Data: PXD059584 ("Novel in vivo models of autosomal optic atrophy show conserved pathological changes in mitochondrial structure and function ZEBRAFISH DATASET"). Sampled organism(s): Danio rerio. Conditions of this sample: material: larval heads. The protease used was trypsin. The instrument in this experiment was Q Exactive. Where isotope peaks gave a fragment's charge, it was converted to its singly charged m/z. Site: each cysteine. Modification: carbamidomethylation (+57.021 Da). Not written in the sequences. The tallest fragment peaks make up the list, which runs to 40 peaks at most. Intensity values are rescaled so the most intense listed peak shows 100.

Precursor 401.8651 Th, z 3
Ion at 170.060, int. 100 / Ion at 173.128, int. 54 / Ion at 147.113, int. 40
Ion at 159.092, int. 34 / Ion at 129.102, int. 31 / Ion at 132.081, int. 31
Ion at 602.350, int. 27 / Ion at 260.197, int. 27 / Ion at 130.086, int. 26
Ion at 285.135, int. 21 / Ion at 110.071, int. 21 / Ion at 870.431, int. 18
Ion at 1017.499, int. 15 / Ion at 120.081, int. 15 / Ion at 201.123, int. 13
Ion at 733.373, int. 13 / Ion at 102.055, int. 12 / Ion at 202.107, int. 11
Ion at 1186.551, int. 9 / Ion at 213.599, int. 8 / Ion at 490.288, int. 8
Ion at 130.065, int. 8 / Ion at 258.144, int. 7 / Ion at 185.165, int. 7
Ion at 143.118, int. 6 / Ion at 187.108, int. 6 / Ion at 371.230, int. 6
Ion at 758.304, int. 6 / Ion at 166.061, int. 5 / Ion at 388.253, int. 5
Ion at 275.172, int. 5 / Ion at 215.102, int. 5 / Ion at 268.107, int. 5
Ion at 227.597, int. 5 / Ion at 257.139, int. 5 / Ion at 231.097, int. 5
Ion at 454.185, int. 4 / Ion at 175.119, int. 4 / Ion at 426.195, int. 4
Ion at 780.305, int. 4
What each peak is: y1 147.113 | y2 260.197 | y4 490.288 | y6 733.373 | y7 870.431 | y8 1017.499 | y1-H2O 129.102 | y1-NH3 130.086 | y3-H2O 371.230 | immonium E 102.055 | immonium H 110.071 | immonium F 120.081 | immonium W 159.092
Proposed peptides: {"WFHNETEIK": "firm, 99%"}
Modified residues: none
Formula: C56H78N14O16
Error: +1.2 ppm
Explained intensity: 42%
Backbone bonds with an ion: 6 of 8
Organism: Danio rerio
Measured neutral mass: 1202.573 Da